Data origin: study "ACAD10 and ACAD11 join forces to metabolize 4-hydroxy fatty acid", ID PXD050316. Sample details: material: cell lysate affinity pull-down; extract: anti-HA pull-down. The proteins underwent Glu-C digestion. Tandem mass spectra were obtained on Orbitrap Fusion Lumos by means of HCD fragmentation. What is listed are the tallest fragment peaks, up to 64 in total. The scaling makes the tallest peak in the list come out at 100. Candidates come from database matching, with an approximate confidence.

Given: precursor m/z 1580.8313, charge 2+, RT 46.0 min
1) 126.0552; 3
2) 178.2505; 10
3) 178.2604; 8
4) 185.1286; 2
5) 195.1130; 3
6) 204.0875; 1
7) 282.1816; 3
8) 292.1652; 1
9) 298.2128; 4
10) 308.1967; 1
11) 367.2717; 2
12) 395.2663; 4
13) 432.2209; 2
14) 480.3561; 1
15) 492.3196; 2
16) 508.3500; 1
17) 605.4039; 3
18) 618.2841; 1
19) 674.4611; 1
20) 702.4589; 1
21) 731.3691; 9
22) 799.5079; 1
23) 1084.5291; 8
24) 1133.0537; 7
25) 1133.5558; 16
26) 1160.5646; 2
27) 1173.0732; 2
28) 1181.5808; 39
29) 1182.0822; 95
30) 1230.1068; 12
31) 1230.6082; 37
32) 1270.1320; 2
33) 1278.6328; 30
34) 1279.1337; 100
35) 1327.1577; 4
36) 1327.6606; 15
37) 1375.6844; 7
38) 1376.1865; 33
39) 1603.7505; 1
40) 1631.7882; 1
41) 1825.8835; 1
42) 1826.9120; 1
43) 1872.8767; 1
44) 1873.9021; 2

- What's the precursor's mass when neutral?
  First m/z − 1.00728, then × 2: 3159.648 Da.

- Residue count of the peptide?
  A total of 31 residues.

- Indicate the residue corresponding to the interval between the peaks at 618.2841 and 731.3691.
  The match is leucine or isoleucine (L/I): gap 113.0850, residue mass 113.0841.

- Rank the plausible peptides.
  LALLPPPPPPPPTPATPTSSASNLDLGEQRE [99%]

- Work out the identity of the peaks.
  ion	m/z
b2	185.1286
internal-PPP	292.1652
b3	298.2128
internal-LPP	308.1967
internal-ALLP	395.2663
y3	432.2209
a5	480.3561
b5	508.3500
b6	605.4039
y5	618.2841
a7	674.4611
b7	702.4589
y6	731.3691
b8	799.5079
y21^2+	1084.5291
y22^2+	1133.0537
y22^2+ isotope	1133.5558
y10	1160.5646
y23-NH3^2+	1173.0732
y23^2+	1181.5808
y23^2+ isotope	1182.0822
y24^2+	1230.1068
y25-NH3^2+	1270.1320
y25^2+	1278.6328
y26^2+	1327.1577
y27^2+	1375.6844
y15	1603.7505

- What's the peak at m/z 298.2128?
  The ion observed at m/z 298.2128 is b3. It represents the first 3 residues (LAL), charge 1+.